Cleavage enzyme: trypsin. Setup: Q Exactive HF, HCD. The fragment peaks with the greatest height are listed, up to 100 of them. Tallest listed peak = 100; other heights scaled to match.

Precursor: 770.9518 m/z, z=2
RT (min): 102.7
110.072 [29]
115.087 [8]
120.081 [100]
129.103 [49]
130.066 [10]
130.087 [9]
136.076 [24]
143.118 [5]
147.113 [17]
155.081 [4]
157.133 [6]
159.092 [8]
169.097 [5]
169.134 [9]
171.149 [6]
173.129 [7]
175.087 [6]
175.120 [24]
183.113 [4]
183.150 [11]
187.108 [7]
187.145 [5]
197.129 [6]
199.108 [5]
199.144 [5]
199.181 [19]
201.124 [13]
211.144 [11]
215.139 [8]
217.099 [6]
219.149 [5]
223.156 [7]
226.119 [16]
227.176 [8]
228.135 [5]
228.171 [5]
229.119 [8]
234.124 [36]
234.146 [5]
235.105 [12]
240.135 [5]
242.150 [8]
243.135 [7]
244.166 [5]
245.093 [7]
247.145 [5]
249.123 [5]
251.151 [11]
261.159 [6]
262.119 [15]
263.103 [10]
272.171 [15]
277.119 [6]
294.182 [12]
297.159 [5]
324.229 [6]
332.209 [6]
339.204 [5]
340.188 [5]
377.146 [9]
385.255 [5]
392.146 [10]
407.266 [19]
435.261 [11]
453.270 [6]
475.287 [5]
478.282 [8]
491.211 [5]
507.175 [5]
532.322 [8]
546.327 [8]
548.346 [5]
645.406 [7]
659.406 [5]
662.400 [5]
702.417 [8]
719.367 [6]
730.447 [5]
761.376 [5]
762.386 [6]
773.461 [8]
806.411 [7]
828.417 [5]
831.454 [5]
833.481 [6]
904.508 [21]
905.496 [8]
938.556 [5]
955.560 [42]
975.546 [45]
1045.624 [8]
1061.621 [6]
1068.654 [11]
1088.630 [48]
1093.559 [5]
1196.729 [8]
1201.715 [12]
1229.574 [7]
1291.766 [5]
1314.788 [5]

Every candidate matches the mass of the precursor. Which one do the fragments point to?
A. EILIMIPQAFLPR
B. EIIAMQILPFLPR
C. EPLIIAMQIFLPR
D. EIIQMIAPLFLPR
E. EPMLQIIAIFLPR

(C)

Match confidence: 0.99
Annotation:
ion	m/z
Imm-F	120.081
y9	1088.630
y8	975.546
y1	175.120
y7	904.508
y2	272.171
y10	1201.715
b4-18	435.261
y6	773.461
y4	532.322
y5	645.406
b4	453.270
int. PLI	324.229
y3	385.255
y11	1314.788
a2	199.108
b5-18	548.346
b3	340.188